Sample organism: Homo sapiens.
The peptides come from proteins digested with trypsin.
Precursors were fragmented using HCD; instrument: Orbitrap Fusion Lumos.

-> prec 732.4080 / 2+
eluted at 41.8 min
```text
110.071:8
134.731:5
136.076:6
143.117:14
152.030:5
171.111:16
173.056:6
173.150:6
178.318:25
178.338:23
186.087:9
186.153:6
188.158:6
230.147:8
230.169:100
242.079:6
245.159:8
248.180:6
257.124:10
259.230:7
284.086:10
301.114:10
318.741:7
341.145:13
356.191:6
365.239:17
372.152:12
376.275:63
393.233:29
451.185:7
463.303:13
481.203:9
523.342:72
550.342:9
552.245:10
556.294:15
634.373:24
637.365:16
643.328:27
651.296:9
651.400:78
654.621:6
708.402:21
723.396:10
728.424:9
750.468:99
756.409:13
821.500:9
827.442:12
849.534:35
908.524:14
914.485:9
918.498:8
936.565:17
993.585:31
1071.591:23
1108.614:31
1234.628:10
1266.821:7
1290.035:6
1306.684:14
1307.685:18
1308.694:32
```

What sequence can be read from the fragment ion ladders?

Precursor m/z = 732.4080, charge = 2+, neutral mass = 1462.801 Da.

Here is the y series, read from the C-terminus and starting from water plus a proton (19.018):
y1 376.275: +357.257 = K(+229.16)
y2 463.303: +87.028 = S
y3 550.342: +87.039 = S
y4 637.365: +87.023 = S
y5 708.402: +71.037 = A
y6 821.500: +113.098 = L/I
y7 908.524: +87.024 = S
y8 1071.591: +163.067 = Y
Remaining mass between the last y ion and MH+: 392.22 = Y with the terminal +229.16

In the b series, reading runs from the N-terminus and begins at a proton (1.007):
b1 393.233: +392.226 = Y with the terminal +229.16
b2 556.294: +163.061 = Y
b3 643.328: +87.034 = S
b4 756.409: +113.081 = L/I
b5 827.442: +71.033 = A
b6 914.485: +87.043 = S
Spacing between the final b ion and MH+ minus water: 531.31 = a stretch that the mass alone does not identify

Peptide matched to the spectrum: [+229.1629]-YYSIASSSK[+229.1629], computed mass 1462.807 Da. Telling L from I takes more than these masses.

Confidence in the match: confident, 99%
Ions assigned: 136.076 Y immonium, 230.169 tag ion, 365.239 a1, 376.275 y1, 393.233 b1, 463.303 y2, 550.342 y3, 556.294 b2, 637.365 y4, 643.328 b3, 708.402 y5, 723.396 precursor-H2O++, 756.409 b4, 821.500 y6, 827.442 b5, 908.524 y7, 914.485 b6, 1071.591 y8